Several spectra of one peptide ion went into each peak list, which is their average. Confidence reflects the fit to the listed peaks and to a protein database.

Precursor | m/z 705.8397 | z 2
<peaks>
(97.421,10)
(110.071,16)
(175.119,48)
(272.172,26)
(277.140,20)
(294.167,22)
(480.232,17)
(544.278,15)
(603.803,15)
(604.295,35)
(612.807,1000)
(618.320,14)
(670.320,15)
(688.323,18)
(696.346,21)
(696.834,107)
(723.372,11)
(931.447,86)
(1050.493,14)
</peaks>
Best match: AN[+0.9840]HRPSELSGGER
P(correct): 99%
Molecular formula: C56H91N21O22
Calculated monoisotopic mass: 1409.6648 Da
Share of listed intensity explained: 93%
Protein's organism: Escherichia coli
Residues whose order the peaks leave open: P5-E7, L8-G10, G11-E12
Peak identities: 175.119 y1; 618.320 y6; 931.447 y9; 544.278 y10(2+); 612.807 y11(2+); 670.320 y12(2+); 480.232 b4; 1050.493 b10; 603.803 y11-H2O(2+); 604.295 y11-NH3(2+); 696.834 precursor-H2O(2+); 294.167 int(HR); 110.071 immonium H

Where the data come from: Sample: Escherichia coli. Dissociation method: HCD.